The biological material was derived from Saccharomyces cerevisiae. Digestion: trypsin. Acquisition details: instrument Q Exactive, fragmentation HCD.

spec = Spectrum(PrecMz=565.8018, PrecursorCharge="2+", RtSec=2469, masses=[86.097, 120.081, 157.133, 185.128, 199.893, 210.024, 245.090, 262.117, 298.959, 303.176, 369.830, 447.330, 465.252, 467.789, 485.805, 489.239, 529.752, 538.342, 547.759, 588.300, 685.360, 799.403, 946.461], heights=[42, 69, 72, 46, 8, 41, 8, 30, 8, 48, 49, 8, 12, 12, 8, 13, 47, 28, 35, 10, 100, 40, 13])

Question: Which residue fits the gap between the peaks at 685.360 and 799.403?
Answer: gap=114.043; residue=asparagine (N); residue mass=114.043

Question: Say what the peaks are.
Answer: 303.176 is y2, 489.239 is y4, 685.360 is y6, 799.403 is y7, 185.128 is b2, 157.133 is a2, 262.117 is internal FN, 86.097 is Imm-L/I, 120.081 is Imm-F

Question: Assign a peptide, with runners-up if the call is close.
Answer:
  ALFNPVADQR | firm

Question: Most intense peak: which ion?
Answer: m/z 685.360 is due to y6, that is, the last 6 residues (PVADQR), charge 1+.

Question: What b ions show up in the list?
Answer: b2.

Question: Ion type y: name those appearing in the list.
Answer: y2, y4, y6 and y7.

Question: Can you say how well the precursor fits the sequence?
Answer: Against the calculated m/z of 565.8013, the error is +0.9 ppm.